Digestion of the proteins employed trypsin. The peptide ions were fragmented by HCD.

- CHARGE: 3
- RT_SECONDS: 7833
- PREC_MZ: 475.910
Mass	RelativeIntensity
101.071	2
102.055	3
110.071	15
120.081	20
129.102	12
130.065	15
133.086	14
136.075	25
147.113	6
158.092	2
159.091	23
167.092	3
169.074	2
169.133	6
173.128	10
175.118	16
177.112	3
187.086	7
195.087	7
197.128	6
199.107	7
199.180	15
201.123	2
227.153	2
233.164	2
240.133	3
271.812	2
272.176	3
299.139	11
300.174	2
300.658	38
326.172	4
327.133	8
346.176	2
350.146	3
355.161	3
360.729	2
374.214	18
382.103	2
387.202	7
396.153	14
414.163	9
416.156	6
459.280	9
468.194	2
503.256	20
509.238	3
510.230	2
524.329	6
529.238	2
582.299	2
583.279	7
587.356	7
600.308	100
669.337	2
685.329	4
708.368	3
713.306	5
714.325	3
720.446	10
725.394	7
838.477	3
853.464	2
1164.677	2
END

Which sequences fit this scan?
YYSLWIPEQAR
P(correct): 99%

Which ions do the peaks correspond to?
{"101.07": "immonium Q", "102.06": "immonium E", "136.08": "immonium Y", "158.09": "y1-NH3", "159.09": "immonium W", "173.13": "internal SL-CO", "175.12": "y1", "201.12": "internal SL", "299.14": "a2", "300.66": "y5++", "327.13": "b2", "355.16": "internal PEQ", "374.21": "y3", "387.20": "internal SLW", "396.15": "b3-H2O", "414.16": "b3", "503.26": "y4", "509.24": "b4-H2O", "582.30": "y5-H2O", "583.28": "y5-NH3", "600.31": "y5"}

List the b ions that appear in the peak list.
b2 and b3.

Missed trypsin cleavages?
There are none.

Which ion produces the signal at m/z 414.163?
The peak at m/z 414.163 is assigned to b3, which represents the first 3 residues (YYS), charge 1+.

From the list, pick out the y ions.
y1, y3, y4 and y5.